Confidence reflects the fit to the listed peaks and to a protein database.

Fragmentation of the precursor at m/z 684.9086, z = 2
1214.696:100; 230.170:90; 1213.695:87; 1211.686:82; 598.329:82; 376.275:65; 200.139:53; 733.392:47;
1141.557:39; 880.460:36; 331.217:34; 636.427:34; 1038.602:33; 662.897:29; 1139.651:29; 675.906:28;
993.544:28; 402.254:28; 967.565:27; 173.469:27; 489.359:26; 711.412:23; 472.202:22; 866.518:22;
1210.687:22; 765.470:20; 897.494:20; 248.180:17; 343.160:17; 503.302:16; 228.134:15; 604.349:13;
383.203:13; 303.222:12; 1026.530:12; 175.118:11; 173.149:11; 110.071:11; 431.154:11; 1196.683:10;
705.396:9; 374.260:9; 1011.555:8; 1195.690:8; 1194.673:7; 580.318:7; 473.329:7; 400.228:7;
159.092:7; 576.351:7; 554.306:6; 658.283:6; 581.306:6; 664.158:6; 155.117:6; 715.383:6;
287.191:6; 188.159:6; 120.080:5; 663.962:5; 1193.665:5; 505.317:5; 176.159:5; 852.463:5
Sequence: (+229.16)-TATTEFLK(+229.16) [99%]
Modifications: a TMT 6/10/11-plex tag on the N-terminus and a TMT 6/10/11-plex tag on K8
Precursor error: -2.9 ppm
Backbone bonds with an ion: 7 of 7
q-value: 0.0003
Organism: Chaetomium thermophilum
Precursor neutral mass: 1367.803 Da
Identified fragments: [(376.275, "y1 +K(+229.16)"), (489.359, "y2 +L"), (636.427, "y3 +F"), (765.470, "y4 +E"), (866.518, "y5 +T"), (967.565, "y6 +T"), (1038.602, "y7 +A"), (331.217, "b1 +(+229.16)-T"), (402.254, "b2 +A"), (503.302, "b3 +T"), (604.349, "b4 +T"), (733.392, "b5 +E"), (880.460, "b6 +F"), (993.544, "b7 +L"), (715.383, "b5-H2O"), (303.222, "a1"), (374.260, "a2"), (576.351, "a4"), (705.396, "a5"), (852.463, "a6"), (675.906, "precursor-H2O^2"), (120.080, "Imm-F"), (230.170, "tag ion")]

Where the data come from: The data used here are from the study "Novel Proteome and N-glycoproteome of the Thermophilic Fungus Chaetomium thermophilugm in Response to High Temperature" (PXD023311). The sample was prepared from Thermochaetoides thermophila. The sample: strain: CGMCC 3.17990; material: mycelium; medium: CCM medium; time: 3 days growth; temperature: 30, 50 and 55 °C mixed in one TMT set; fraction: 7. Digestion was done with trypsin. Fragmentation by HCD; spectra measured on Q Exactive Plus.